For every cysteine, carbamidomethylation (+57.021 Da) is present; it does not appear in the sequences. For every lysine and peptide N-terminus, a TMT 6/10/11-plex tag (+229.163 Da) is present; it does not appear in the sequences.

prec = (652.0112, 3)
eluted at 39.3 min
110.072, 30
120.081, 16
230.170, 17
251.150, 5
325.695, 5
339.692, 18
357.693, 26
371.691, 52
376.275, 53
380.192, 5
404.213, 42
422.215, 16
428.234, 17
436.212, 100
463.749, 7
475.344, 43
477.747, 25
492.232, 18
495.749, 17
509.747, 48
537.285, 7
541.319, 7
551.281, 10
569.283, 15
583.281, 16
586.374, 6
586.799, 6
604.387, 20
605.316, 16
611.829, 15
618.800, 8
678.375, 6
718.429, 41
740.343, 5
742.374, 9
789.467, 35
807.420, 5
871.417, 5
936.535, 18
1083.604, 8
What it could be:
- M(+15.99)DLHEFFANEVK (prob. 99%)
Modified residues: oxidation on M1
Elemental formula: C83[13C]8H138N18[15N]2O25S
Theoretical neutral mass: 1953.0072 Da
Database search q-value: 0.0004
Identified fragments: 436.21 (b5²⁺), 376.28 (y1), 371.69 (b4²⁺), 509.75 (b6²⁺), 475.34 (y2), 718.43 (y4), 789.47 (y5), 110.07 (H immonium), 604.39 (y3), 492.23 (b2), 936.54 (y6), 230.17 (cleaved tag), 428.23 (b2-CH4SO), 605.32 (b3), 120.08 (F immonium), 583.28 (b7²⁺), 742.37 (b4), 618.80 (b8²⁺), 1083.60 (y7), 541.32 (b3-CH4SO), 586.37 (y3-H2O), 678.38 (b4-CH4SO), 380.19 (int. LHE), 251.15 (int. LH), 807.42 (b5-CH4SO), 871.42 (b5), 740.34 (b10²⁺)

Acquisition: Source species: Oceanidesulfovibrio marinus. Experimental condition: run type: fraction series; strain: CS1; material: cells. Proteins were subjected to digestion with trypsin. Mass spectrometer: Q Exactive Plus. Fragmentation method: HCD.